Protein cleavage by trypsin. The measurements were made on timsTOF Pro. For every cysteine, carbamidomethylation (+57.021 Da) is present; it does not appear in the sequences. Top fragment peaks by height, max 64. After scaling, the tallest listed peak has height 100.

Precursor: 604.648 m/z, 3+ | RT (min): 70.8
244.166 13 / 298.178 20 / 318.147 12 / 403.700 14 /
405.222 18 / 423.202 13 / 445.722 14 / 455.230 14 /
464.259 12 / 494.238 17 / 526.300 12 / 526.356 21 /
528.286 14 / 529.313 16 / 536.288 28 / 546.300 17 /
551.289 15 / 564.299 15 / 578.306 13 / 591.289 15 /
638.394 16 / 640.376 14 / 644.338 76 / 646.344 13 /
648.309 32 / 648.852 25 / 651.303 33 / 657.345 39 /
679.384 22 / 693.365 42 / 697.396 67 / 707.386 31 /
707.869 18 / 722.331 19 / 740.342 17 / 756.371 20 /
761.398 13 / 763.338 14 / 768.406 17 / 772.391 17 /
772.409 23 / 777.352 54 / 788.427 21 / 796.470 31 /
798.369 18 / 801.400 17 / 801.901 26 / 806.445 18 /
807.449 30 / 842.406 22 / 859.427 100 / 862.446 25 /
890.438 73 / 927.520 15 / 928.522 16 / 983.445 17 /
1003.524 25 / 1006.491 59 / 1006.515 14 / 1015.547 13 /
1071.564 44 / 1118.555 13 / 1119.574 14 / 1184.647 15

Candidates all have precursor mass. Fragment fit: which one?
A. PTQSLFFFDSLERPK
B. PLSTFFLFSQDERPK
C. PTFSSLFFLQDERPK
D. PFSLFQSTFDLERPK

Option B, PLSTFFLFSQDERPK.

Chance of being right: 99%
Fragment assignments:
244.166 y2+
298.178 b3+
528.286 b5-H2O+
529.313 y4+
546.300 b5+
551.289 y9-H2O++
644.338 y5+
693.365 b6+
772.391 y6+
788.427 b7-H2O+
801.400 y13++
801.901 y13++ 13C
806.445 b7+
842.406 y7-NH3+
859.427 y7+
1006.491 y8+
1119.574 y9+